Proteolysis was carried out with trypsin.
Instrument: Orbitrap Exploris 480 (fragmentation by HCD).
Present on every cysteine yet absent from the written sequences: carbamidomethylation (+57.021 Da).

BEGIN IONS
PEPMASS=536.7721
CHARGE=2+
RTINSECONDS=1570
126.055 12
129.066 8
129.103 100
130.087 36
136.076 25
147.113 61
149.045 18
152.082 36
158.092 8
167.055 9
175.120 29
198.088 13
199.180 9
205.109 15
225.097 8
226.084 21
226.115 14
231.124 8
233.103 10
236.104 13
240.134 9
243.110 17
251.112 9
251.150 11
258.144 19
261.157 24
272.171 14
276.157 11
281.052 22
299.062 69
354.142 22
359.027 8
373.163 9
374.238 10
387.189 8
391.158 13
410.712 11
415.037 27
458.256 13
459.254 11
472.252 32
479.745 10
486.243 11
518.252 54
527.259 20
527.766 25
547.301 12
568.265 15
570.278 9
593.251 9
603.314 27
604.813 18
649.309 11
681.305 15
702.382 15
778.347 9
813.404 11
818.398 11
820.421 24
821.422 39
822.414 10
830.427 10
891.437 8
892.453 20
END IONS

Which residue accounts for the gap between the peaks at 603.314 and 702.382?
Taking the difference yields 99.068, in agreement with valine (V), residue mass 99.068.

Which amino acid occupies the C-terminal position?
That is lysine (K).

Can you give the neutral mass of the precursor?
The expression (m/z − 1.00728) × 2 evaluates to 1071.530 Da.

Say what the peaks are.
y1 147.11, y2 261.16, y3 374.24, y5 603.31, y6 702.38, b2 243.11, y1-H2O 129.10, y1-NH3 130.09, b2-H2O 225.10, b2-NH3 226.08, b3-NH3 354.14, b6-H2O 681.31, precursor-H2O++ 527.77

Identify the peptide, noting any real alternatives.
QNQVNDLNK, firm

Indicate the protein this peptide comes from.
RRM domain-containing protein (A0A8R1WGM9), residues 330 to 338.

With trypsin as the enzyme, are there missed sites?
Missed cleavages: none.